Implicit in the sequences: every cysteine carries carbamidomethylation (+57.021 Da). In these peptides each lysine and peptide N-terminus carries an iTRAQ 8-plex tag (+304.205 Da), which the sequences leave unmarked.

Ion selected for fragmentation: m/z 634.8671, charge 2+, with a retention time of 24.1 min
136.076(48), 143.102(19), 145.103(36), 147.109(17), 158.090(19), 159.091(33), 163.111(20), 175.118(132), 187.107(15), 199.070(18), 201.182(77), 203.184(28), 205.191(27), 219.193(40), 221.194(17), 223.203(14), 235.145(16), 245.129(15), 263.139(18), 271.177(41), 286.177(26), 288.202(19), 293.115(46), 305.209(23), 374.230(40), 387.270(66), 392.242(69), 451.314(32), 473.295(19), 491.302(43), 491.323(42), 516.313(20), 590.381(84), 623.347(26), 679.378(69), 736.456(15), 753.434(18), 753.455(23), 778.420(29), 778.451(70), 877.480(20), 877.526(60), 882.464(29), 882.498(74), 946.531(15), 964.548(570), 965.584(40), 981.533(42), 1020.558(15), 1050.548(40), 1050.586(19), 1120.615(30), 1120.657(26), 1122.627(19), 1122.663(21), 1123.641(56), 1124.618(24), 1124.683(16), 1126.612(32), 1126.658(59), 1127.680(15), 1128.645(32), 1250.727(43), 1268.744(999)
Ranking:
1. SVVYEVLR - 99%
Formula: C51[13C]7H97N14[15N]O16; Intensity explained: 49%; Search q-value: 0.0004; Neutral mass: 1267.720 Da
Assigned peaks: 136.076 Y immonium, 158.090 y1-NH3, 175.118 y1, 271.177 y2-NH3, 288.202 y2, 387.270 y3, 392.242 b1, 473.295 b2-H2O, 516.313 y4, 590.381 b3, 679.378 y5, 753.455 b4, 778.451 y6, 877.526 y7, 882.498 b5, 1268.744 p

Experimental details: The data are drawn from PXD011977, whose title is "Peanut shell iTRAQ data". The sample comes from Arachis hypogaea. Experimental condition: run type: fraction series; material: shell; extract: high-pH reversed-phase peptide fraction; itraq channels: mixed treatment conditions. Peptides were generated by digestion with trypsin. Which instrument? TripleTOF 5600.